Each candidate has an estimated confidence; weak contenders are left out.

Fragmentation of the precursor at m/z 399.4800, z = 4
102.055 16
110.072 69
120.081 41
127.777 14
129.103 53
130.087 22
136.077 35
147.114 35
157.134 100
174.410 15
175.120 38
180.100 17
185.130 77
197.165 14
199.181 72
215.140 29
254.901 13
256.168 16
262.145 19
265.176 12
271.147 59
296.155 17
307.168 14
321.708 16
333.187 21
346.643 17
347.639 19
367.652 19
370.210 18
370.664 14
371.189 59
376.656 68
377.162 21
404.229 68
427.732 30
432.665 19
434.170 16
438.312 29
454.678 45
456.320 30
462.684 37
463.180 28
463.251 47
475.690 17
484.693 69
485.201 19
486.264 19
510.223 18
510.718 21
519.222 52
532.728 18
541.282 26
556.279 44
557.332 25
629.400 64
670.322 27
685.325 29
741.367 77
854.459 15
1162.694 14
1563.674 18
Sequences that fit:
#1 VKESIIALAEHAASR (0.99)
Mods: none; Precursor mass error: +4.4 ppm; Intensity explained: 31%; Bond coverage: 9 of 14; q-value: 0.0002; Observed mass: 1593.891 Da
Fragment matches: immonium E 102.055; immonium H 110.072; y1 175.120; int(ALA) 256.168; y5-H2O^2 262.145; y5^2 271.147; y3 333.187; y7^2 371.189; y4 404.229; y8^2 427.732; y9^2 463.251; y5 541.282; b5 557.332; y6 670.322; y7 741.367; y8 854.459

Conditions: The sample comes from Saccharomyces cerevisiae. Experimental condition: material: mitochondria; genotype: wild type; method: Orbitrap Exploris 480, DDA positive mode. enzyme=trypsin. Tandem mass spectra were obtained by HCD.